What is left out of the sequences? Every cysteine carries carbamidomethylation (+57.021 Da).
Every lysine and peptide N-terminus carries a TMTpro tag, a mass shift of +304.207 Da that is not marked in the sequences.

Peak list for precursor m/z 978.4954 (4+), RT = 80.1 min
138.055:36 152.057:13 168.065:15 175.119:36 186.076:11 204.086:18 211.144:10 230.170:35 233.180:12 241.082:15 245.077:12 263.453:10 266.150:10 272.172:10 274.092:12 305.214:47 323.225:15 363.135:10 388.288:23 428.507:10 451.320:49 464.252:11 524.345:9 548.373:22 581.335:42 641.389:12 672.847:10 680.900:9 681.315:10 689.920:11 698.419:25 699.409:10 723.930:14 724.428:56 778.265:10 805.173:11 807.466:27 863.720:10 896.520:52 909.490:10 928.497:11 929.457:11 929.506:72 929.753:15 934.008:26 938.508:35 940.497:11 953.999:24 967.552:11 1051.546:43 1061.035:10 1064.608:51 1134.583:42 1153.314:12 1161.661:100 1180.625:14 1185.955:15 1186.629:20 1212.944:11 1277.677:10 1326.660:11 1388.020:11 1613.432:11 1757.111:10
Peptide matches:
* EKSATRPS(ph)PS(ph)PERSSTGPEPPAPTPLLAER 85%
Mods: phosphorylation on S8 and phosphorylation on S10
Molecular formula: C150[13C]14H272N42[15N]4O59P2
Calculated monoisotopic mass: 3909.9524 Da
Mass error: +0.0 ppm
Intensity explained: 46%
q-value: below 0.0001
Protein match: Serine/arginine repetitive matrix protein 2 (SRRM2, Q9UQ35)
Precursor neutral mass: 3909.952 Da
Residues whose order the peaks leave open: E1-R6, S8-S10, P11-E12, R13-E19, P23-T24, P25-E29
Explained peaks:
- 175.119: y1
- 211.144: int. PL
- 266.150: int. PPA
- 305.214: intact tag
- 464.252: int. PPAPT
- 581.335: y11^2
- 641.389: b6^2
- 689.920: b7^2
- 698.419: y6
- 724.428: b8-98^2
- 896.520: y8
- 938.508: y18^2
- 953.999: parent-98^4
- 967.552: y9
- 1051.546: y20^2
- 1064.608: y10
- 1134.583: b15-98^2
- 1161.661: y11
- 1326.660: b19-98^2

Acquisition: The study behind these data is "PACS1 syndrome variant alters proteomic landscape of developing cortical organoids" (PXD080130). Taxonomy: Homo sapiens. enzyme=trypsin. How were the spectra acquired? On Orbitrap Fusion Lumos, using HCD.